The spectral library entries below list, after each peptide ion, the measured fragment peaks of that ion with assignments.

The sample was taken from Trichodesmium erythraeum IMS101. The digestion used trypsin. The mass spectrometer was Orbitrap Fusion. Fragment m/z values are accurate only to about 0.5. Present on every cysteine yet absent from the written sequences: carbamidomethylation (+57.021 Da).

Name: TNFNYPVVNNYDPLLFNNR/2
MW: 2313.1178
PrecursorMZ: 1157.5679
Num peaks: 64
197.1 6
216.1 12 b2
229.1 5
262.1 8
271.1 4 y2-H2O
301.2 4
318.1 5
328.3 5
331.0 5
334.2 5
341.1 6
363.1 4 b3
376.2 4
385.4 4
386.1 5 y3-NH3
403.2 7 y3
408.1 5
410.2 5
415.2 4
425.1 6
444.2 8
445.2 4
460.1 10 b4-NH3
473.2 6
476.2 5
477.2 11 b4
489.2 6
522.2 4
524.2 5
533.2 6 y4-NH3
540.3 5
550.3 15 y4
578.2 8
589.2 5
606.2 5
623.2 4 b5-NH3
640.3 9 b5
663.4 8 y5
781.3 5
802.3 6
831.4 5
831.9 6
873.4 100 y7
874.4 39 y7 M+1
875.0 5
875.5 5
969.4 6
988.5 6 y8
989.6 6
1012.8 4
1043.5 6
1151.5 8 y9
1153.5 4
1210.1 9
1266.6 5
1379.6 13 y11
1380.6 7 y11 M+1
1478.7 6 y12
1479.7 4 y12 M+1
1661.8 5
1674.5 6
1674.9 11 y14
1675.8 20
1676.8 5
Probability correct: 99%

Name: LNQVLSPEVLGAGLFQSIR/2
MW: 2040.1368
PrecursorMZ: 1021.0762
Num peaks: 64
136.1 23
185.1 25
200.1 19 a2
201.1 27
211.2 22 b2-NH3
227.2 24
228.2 60 b2
229.1 20
243.1 21
261.2 29
272.1 38
310.2 27
324.2 28
325.1 20
326.2 21
341.2 34
342.2 33
343.1 22
356.1 49 b3
357.2 27
374.2 20
410.2 31
426.3 22
427.2 19
428.2 23
429.1 21
430.2 19
438.2 26 b4-NH3
440.2 24
456.2 21
485.2 19 y4-H2O
524.3 20
526.3 21
528.2 24
529.3 21
546.2 28
556.3 24
568.3 22 b5
580.2 23
585.3 21
616.2 23
650.3 21 y5
768.4 19
773.4 22
774.4 30
811.4 23
820.4 27 y7
891.4 19 y8
926.5 20
935.5 25
948.5 35 y9
1054.5 21
1061.4 24 y10
1062.5 22
1244.6 24
1291.6 22
1386.7 100 y13
1387.5 29
1387.8 43
1444.7 21
1458.8 21
1473.7 36 y14
1474.8 49
1586.9 36 y15
Probability correct: 99%